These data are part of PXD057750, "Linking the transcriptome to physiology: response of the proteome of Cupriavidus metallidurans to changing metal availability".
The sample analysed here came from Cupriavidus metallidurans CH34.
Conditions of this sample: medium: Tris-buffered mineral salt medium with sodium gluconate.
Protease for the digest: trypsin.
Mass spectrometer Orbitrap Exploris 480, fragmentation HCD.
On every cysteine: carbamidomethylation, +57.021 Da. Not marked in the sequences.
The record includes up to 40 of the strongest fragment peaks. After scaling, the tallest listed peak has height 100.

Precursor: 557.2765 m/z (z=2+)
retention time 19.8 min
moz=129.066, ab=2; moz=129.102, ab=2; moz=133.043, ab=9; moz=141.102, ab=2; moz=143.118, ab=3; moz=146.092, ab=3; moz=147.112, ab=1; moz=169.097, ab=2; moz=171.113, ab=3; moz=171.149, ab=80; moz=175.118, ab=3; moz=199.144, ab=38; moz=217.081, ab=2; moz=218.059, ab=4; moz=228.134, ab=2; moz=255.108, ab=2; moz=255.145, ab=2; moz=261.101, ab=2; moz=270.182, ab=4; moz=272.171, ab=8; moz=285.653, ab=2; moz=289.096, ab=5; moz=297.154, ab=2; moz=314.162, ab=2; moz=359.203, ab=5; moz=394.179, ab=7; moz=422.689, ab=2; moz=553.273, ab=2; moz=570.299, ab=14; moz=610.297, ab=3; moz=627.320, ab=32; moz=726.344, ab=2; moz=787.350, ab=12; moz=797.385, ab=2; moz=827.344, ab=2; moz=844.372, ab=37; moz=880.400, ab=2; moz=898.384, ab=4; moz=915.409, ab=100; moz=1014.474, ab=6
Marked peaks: y1 +R 175.118; y2 +P 272.171; y3 +S 359.203; y5 +PN 570.299; y5++ 285.653; y6 +G 627.320; y6++ 314.162; y7 +C 787.350; y7++ 394.179; y8 +G 844.372; y8++ 422.689; y9 +A 915.409; y10 +V 1014.474; b2 +VV 199.144; b3 +A 270.182; y2-NH3 255.145; y5-NH3 553.273; y6-NH3 610.297; y8-NH3 827.344; y9-NH3 898.384; a2 171.149; int AG 129.066; int VA-CO 143.118; int VA 171.113; int GC 218.059; int VAG 228.134; int AGC 289.096; imm. C(cam) 133.043
Top hit: VVAGCGPNSPR 0.99
Chemical formula: C45H76N16O15S | Error: -1.1 ppm | Bond coverage: 9 of 10 | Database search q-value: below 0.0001 | Source protein: Acetoacetyl-CoA reductase (phaB, Q1LNN5) | Residues: 30-40 | Observed mass: 1112.538 Da